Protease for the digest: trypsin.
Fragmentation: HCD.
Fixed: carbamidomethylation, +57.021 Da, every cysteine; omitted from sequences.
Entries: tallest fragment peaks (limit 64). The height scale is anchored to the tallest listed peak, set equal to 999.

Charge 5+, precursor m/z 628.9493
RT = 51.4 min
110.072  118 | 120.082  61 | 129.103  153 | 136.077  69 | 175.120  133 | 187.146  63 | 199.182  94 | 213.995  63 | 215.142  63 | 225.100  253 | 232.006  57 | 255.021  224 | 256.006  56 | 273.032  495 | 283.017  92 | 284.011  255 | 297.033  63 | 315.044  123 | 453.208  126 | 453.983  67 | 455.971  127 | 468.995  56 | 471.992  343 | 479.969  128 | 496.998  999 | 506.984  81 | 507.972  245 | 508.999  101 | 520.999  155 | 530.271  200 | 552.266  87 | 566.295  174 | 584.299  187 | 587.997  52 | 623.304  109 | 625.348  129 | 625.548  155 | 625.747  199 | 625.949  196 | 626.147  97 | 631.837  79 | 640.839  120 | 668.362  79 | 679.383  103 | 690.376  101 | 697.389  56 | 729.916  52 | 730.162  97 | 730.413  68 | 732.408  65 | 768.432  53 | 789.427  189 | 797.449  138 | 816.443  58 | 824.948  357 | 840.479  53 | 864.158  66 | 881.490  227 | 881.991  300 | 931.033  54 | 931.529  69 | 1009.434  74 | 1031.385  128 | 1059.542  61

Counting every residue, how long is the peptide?
28 amino acid residues.

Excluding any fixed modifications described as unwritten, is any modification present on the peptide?
The answer is no.

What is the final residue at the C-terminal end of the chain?
Arginine [R].

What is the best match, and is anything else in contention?
HSPMVAKSTLDIVLANKDRLNSAIIYDR
Estimated confidence: 99%

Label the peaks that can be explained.
175.120 y1 | 453.208 y3 | 566.295 y4 | 679.383 y5 | 668.362 y11++ | 732.408 y12++ | 789.427 y13++ | 824.948 y14++ | 881.490 y15++ | 587.997 y15+++ | 931.033 y16++ | 768.432 y20+++ | 797.449 y21+++ | 225.100 b2 | 552.266 b5 | 623.304 b6 | 584.299 b11++ | 640.839 b12++ | 690.376 b13++ | 816.443 y14-NH3++ | 631.837 b12-H2O++ | 625.348 parent-H2O^5 | 625.548 parent-NH3^5 | 110.072 imm H | 136.077 imm Y | 625.747 parent-NH3^5 M+1 | 625.949 parent-NH3^5 M+2 | 626.147 parent-NH3^5 M+3 | 881.991 y15++ M+1 | 931.529 y16++ M+1

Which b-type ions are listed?
b2, b5, b6, b11, b12 and b13.

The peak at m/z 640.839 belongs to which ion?
m/z 640.839 = b12++; the first 12 residues (HSPMVAKSTLDI), charge 2+.

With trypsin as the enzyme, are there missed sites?
Cleavage was missed after K7, K17 and R19, for a total of 3.